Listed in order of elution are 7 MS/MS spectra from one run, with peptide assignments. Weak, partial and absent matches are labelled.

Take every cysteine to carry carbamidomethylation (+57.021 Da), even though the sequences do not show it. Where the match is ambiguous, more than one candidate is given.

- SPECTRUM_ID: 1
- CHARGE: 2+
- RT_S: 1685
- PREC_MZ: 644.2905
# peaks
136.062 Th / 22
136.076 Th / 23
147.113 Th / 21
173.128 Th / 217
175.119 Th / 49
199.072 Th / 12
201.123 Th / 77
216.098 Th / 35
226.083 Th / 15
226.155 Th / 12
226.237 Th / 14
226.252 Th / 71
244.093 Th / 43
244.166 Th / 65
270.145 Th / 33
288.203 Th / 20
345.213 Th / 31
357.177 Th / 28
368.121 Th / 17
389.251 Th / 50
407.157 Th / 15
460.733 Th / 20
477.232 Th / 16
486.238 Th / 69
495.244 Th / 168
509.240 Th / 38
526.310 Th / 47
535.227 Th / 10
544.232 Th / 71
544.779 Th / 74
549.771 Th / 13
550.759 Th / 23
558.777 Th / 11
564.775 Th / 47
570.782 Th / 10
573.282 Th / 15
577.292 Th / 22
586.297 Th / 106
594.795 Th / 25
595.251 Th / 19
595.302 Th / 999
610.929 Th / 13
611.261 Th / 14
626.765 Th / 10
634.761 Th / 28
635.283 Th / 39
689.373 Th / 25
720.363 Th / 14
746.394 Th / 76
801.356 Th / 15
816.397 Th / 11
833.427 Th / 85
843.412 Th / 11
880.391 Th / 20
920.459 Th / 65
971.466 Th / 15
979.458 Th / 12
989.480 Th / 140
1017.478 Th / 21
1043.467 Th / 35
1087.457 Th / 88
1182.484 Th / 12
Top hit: TVS[+79.9663]SSGYHTLR (0.99)
Chemical formula: C51H83N16O21P; Calculated monoisotopic mass: 1286.5656 Da; Share of listed intensity explained: 72%; Precursor neutral mass: 1286.566 Da
Peak identities:
136.08	imm Y
173.13	a2
175.12	y1
201.12	b2
270.15	b3-H3PO4
288.20	y2
357.18	b4-H3PO4
368.12	b3
389.25	y3
460.73	y8++
495.24	y9-H3PO4++
526.31	y4
535.23	y9-H2O++
544.23	y9++
544.78	y10-H3PO4++
595.30	p-H3PO4++
635.28	p-H2O++
689.37	y5
746.39	y6
801.36	b8-H3PO4
816.40	y7-NH3
833.43	y7
920.46	y8
989.48	y9-H3PO4
1087.46	y9

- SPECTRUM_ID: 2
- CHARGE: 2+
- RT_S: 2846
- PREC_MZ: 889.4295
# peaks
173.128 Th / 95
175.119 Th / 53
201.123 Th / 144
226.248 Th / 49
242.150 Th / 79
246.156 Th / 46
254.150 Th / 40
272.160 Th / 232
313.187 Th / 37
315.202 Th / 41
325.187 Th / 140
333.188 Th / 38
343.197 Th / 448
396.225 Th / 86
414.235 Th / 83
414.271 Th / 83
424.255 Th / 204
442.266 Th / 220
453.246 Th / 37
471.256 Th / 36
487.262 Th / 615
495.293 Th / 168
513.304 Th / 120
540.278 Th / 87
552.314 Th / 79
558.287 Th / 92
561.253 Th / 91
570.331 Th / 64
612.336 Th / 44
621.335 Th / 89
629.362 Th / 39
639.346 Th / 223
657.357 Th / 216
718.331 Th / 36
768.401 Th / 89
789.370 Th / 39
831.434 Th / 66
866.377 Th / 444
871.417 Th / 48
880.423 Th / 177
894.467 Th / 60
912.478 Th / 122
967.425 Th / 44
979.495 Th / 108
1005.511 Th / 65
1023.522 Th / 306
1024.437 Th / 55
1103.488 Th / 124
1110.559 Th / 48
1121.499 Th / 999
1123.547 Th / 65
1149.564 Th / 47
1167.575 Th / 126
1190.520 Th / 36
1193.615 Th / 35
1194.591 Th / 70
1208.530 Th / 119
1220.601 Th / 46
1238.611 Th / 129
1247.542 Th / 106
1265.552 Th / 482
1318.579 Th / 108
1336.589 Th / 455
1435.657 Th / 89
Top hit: TVAAVAGSPGTPTT[+79.9663]PGSAR (0.80) or TVAAVAGSPGTPT[+79.9663]TPGSAR (0.20)
Precursor neutral mass: 1776.844 Da
Peak identities (top candidate):
173.13	a2
175.12	y1
201.12	b2
242.15	internal VAA
246.16	y2
254.15	b3-H2O
272.16	b3
313.19	internal AAVA
315.20	a4
325.19	b4-H2O
333.19	y3
343.20	b4
414.27	a5
424.26	b5-H2O
442.27	b5
487.26	y5
495.29	b6-H2O
513.30	b6
552.31	b7-H2O
561.25	y11++
629.36	a8
639.35	b8-H2O
657.36	b8
718.33	y15++
768.40	y8-H3PO4
789.37	y17++
866.38	y8
880.42	p-H2O++
894.47	b11-H2O
912.48	b11
967.43	y9
1023.52	y11-H3PO4
1024.44	y10
1103.49	y11-H2O
1121.50	y11
1167.58	y13-H3PO4
1190.52	y12-H2O
1193.62	b14-H3PO4
1208.53	y12
1238.61	y14-H3PO4
1247.54	y13-H2O
1265.55	y13
1318.58	y14-H2O
1336.59	y14
1435.66	y15

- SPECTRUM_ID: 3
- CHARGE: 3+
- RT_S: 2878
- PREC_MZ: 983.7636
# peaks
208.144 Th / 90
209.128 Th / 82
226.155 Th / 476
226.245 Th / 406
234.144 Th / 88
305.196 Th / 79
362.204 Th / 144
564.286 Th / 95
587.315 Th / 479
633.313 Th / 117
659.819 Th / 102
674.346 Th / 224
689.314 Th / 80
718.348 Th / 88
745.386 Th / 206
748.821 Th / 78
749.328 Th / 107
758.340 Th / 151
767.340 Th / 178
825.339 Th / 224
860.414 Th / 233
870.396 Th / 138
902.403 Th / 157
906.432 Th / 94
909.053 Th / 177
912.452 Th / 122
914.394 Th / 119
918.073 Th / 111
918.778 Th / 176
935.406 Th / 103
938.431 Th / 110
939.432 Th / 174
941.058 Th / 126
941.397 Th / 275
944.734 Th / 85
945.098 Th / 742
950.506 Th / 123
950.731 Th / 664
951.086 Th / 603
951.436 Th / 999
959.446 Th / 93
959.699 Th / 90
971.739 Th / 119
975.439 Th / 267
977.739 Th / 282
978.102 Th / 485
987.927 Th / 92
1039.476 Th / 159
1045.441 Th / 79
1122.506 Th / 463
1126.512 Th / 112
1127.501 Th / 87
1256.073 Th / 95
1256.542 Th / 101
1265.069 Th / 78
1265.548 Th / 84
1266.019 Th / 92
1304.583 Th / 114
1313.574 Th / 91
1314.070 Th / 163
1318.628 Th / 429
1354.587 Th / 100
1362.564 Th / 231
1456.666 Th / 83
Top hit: KPPPPPPHTSSSS[+79.9663]SS[+79.9663]PVFDDASPQQSK (0.15) or KPPPPPPHTS[+79.9663]SSSSS[+79.9663]PVFDDASPQQSK (0.15) or KPPPPPPHTSS[+79.9663]SSSS[+79.9663]PVFDDASPQQSK (0.15) or KPPPPPPHTSSS[+79.9663]SSS[+79.9663]PVFDDASPQQSK (0.10)
Precursor neutral mass: 2948.269 Da
Peak identities (top candidate):
208.14	b2-H2O
209.13	b2-NH3
226.16	b2
234.14	y2
305.20	b3-H2O
362.20	y3
587.32	y5
659.82	y12++
674.35	y6
689.31	b13++
745.39	y7
767.34	b15-H3PO4++
860.41	y8
914.39	b17++
941.06	y26+++
941.40	y26+++ M+1
975.44	y9
987.93	b18++
1045.44	b19++
1122.51	y10
1313.57	y25-H3PO4++
1314.07	y25-H3PO4++ M+1
1318.63	y12
1362.56	y25++

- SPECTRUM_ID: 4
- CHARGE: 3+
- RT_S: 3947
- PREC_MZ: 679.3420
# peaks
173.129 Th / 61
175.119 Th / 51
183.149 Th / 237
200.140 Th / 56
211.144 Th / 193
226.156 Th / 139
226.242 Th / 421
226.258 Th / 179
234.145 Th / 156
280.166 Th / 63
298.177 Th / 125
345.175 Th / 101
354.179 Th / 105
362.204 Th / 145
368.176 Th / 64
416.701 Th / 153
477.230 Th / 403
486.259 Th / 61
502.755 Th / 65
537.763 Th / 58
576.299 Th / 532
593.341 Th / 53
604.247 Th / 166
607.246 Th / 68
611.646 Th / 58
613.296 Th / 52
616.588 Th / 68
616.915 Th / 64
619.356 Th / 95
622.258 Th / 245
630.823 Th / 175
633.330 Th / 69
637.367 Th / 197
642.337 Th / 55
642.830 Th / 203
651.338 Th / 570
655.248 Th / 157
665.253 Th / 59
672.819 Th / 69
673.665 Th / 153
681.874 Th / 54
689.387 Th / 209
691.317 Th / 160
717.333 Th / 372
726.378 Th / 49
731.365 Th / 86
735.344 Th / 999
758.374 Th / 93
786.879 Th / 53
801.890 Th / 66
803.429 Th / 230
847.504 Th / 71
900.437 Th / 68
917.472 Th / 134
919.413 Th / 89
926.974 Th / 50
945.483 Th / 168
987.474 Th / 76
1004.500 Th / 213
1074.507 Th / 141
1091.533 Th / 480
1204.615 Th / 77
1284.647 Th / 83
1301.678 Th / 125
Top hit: KPS[+79.9663]QTIPLSSNNLVDQSK (0.99)
Chemical formula: C83H143N24O33P; Calculated monoisotopic mass: 2034.9987 Da; Share of listed intensity explained: 76%; Precursor neutral mass: 2035.004 Da
Peak identities:
183.15	internal IP-CO
211.14	internal IP
226.16	b2
234.15	y2
280.17	internal PLS-H2O
298.18	internal PLS
345.18	y3-NH3
362.20	y3
368.18	b6++
416.70	b7++
477.23	y4
502.76	y9++
537.76	y10-NH3++
576.30	y5
604.25	b5-H2O
607.25	internal PS[+79.9663]QTI
613.30	internal PLSSNN
622.26	b5
637.37	b6-H3PO4
642.34	y12-H2O++
642.83	y12-NH3++
651.34	y12++
673.67	p-NH3+++
681.87	b13-H3PO4++
689.39	y6
717.33	b6-H2O
735.34	b6
803.43	y7
847.50	b8-H3PO4
900.44	y8-NH3
917.47	y8
945.48	b8
987.47	y9-NH3
1004.50	y9
1074.51	y10-NH3
1091.53	y10
1204.62	y11
1284.65	y12-NH3
1301.68	y12

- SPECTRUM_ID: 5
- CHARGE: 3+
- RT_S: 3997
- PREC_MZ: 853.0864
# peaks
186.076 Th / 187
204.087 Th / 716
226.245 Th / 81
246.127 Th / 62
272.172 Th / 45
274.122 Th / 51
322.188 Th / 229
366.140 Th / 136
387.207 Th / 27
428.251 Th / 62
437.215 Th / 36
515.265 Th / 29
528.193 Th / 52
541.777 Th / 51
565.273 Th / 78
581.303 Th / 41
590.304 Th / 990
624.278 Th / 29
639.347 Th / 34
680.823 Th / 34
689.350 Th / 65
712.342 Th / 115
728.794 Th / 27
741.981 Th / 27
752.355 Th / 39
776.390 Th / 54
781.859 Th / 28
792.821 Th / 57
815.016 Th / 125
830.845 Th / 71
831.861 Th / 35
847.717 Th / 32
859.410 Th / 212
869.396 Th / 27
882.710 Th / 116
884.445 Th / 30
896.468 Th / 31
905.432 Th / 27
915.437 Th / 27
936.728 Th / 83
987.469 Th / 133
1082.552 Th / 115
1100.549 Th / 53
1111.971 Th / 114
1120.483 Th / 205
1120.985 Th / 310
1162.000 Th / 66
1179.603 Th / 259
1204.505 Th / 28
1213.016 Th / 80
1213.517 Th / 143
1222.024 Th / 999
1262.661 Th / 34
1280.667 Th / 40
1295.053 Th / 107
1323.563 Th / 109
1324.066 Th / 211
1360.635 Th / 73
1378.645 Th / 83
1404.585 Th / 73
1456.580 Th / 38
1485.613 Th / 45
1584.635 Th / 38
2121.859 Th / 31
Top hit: CLLQKPSS[+79.9663]PSSLPPTSASPNPPSK (0.55) or CLLQKPS[+79.9663]SPSSLPPTSASPNPPSK (0.15) or CLLQKPSSPS[+79.9663]SLPPTSASPNPPSK (0.15)
Precursor neutral mass: 2556.237 Da
Peak identities (top candidate):
246.13	a2
274.12	b2
322.19	b5++
387.21	b3
428.25	y4
515.27	b4
541.78	y11++
581.30	y12-H2O++
590.30	y12++
624.28	b11-H2O++
639.35	y6
680.82	b12-H2O++
884.45	y9
896.47	b8-H3PO4
1082.55	y11
1179.60	y12
1280.67	b12-H3PO4
1360.64	b12-H2O
1378.65	b12

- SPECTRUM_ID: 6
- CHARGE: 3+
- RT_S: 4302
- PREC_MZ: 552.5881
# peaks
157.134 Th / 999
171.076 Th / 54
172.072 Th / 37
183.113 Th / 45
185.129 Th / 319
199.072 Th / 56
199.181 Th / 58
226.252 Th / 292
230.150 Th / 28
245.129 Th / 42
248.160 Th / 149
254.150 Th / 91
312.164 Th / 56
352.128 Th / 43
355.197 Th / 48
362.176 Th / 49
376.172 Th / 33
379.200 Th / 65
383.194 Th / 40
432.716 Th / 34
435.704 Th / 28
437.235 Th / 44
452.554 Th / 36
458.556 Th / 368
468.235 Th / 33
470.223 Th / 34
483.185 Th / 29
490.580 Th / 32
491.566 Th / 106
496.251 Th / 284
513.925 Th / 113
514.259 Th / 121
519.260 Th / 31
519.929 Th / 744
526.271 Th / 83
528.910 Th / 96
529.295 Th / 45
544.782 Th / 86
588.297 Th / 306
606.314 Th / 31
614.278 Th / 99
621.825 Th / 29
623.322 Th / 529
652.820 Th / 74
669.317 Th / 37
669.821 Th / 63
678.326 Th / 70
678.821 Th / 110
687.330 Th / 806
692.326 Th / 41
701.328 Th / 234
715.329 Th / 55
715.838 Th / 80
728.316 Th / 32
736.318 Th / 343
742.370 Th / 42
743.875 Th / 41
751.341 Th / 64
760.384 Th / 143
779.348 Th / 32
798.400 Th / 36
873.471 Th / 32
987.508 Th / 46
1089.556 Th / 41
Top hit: ALS[+79.9663]ESTNLHPFMTK (0.99)
Chemical formula: C69H111N18O25PS; Calculated monoisotopic mass: 1654.7426 Da; Share of listed intensity explained: 66%; Precursor neutral mass: 1654.742 Da
Peak identities:
157.13	a2
185.13	b2
230.15	y2-H2O
245.13	internal PF
248.16	y2
254.15	b3-H3PO4
312.16	y5++
352.13	b3
362.18	y3-NH3
376.17	internal PFM
379.20	y3
383.19	b4-H3PO4
437.24	y7++
468.24	b9-H3PO4++
470.22	b5-H3PO4
519.93	p-H3PO4+++
526.27	y4
528.91	y13+++
544.78	y9++
588.30	y10++
623.32	y5
652.82	y11++
687.33	y12-H3PO4++
736.32	y12++
742.37	y6-H2O
743.88	y13-H3PO4++
760.38	y6
798.40	b8-H3PO4
873.47	y7
987.51	y8

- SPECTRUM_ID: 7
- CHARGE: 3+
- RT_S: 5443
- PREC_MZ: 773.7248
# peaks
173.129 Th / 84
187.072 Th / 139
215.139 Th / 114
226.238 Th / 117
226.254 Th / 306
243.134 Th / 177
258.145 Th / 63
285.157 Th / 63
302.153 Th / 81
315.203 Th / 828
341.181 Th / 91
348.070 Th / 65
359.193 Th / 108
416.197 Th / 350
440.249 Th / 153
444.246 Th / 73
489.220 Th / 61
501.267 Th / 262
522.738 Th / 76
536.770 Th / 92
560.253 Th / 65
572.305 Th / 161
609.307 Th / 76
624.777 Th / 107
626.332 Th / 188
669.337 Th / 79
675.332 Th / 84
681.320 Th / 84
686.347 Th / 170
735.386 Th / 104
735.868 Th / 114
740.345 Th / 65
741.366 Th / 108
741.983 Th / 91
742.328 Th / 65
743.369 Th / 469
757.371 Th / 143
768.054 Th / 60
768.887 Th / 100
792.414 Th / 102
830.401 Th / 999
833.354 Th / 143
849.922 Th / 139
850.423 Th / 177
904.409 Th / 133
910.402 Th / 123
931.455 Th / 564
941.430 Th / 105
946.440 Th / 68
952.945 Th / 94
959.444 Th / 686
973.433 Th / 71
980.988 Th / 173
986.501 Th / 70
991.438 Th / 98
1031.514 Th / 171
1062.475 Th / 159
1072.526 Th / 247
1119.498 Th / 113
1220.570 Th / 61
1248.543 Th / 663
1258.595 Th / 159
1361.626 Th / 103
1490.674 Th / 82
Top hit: SGLTVYDIACGAHHTALLTYR (0.90)
Chemical formula: C102H159N29O31S; Calculated monoisotopic mass: 2318.1478 Da; Share of listed intensity explained: 17%; Precursor neutral mass: 2318.153 Da
Peak identities:
258.15	b3
341.18	b4-H2O
359.19	b4
440.25	b5-H2O
735.87	y13++
768.05	p-NH3+++
792.41	y14++
849.92	y15++
850.42	y15++ M+1
931.46	y16++
980.99	y17++
1031.51	y18++
Likely co-fragmented peptide: MGINPIMM[+15.9949]SAGELESGNAGEPAK [z=3] - b3 302.15, y3 315.20, b4 416.20, y4 444.25, y5 501.27, y6 572.31, b6 626.33, y7 686.35, y8 743.37, b7 757.37, y9 830.40, b8 904.41, y10 959.44, b9 991.44, b10 1062.48, y11 1072.53, b11 1119.50, b12 1248.54, y13 1258.60, b13 1361.63, b14 1490.67

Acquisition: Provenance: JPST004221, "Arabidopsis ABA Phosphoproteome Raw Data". The sample originates from Arabidopsis thaliana. Experimental condition: strain: Col-0; genotype: wild type; material: shoot; treatment: abscisic acid (ABA); dose: 50 µM; time: 90 min; extract: phosphopeptide enrichment (HAMMOC). Protease: trypsin. Fragmentation by HCD; spectra measured on Q Exactive.